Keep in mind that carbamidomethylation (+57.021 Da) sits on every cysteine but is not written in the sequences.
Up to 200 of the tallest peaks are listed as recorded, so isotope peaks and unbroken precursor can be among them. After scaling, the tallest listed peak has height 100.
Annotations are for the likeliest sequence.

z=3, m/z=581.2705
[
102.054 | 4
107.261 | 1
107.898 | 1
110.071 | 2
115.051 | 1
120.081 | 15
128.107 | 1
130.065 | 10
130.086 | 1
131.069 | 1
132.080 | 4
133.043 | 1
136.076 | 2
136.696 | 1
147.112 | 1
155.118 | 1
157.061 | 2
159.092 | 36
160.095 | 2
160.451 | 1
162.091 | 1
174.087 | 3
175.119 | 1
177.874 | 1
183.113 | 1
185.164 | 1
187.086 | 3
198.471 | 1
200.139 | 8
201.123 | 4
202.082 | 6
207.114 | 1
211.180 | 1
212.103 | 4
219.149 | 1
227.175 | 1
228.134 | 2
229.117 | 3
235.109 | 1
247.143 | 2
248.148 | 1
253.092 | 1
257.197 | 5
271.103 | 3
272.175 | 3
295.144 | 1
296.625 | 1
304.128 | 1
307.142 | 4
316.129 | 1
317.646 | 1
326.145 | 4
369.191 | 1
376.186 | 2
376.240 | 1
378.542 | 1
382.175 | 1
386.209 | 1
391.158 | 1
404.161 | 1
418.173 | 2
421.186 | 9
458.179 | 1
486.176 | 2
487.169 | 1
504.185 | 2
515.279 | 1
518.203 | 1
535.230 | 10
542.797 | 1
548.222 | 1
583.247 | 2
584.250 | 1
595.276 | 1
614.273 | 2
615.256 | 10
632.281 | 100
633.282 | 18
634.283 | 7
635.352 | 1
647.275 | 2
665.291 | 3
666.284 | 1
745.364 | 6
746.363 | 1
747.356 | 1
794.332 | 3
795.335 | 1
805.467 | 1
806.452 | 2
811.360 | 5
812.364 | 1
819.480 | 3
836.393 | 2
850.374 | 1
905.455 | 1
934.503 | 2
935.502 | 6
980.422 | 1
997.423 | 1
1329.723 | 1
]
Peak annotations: 147.112 -> y1 +K, 307.142 -> y2 +C, 421.186 -> y3 +N, 535.230 -> y4 +N, 632.281 -> y5 +P, 745.364 -> y6 +I, 202.082 -> b2 +NS, 583.247 -> b5 +SFF, 811.360 -> b7 +VE, 130.086 -> y1-NH3, 404.161 -> y3-NH3, 518.203 -> y4-NH3, 615.256 -> y5-NH3, 271.103 -> b3-H2O, 418.173 -> b4-H2O, 665.291 -> b6-NH3, 794.332 -> b7-NH3, 174.087 -> a2, 201.123 -> internal-VE-CO, 207.114 -> internal-SF-CO, 212.103 -> internal-PN, 219.149 -> internal-FV-CO, 229.117 -> internal-VE, 235.109 -> internal-SF, 247.143 -> internal-FV, 295.144 -> internal-FF, 316.129 -> internal-EW, 326.145 -> internal-PNN, 376.186 -> internal-FVE, 382.175 -> internal-SFF, 486.176 -> internal-PNNC, 102.054 -> E immonium, 120.081 -> F immonium, 133.043 -> C(cam) immonium, 159.092 -> W immonium, 160.095 -> W immonium 13C, 248.148 -> internal-FV 13C, 584.250 -> b5 13C, 633.282 -> y5 13C, 634.283 -> y5 13C2, 746.363 -> y6 13C, 795.335 -> b7-NH3 13C, 812.364 -> b7 13C
Sequence: NSSFFVEWIPNNCK
Confidence: 0.99
Theoretical neutral mass: 1740.7930 Da | Intensity explained: 75% | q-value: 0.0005 | Precursor neutral mass: 1740.790 Da | Stretches of unproven order: N1-S2, S3-F5, V6-E7

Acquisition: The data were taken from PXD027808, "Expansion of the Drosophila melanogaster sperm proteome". Derived from Drosophila melanogaster. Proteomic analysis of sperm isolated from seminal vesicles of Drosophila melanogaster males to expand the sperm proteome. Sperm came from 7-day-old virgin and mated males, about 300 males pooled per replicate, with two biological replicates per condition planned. For digestion, trypsin was used. MS used: Q Exactive.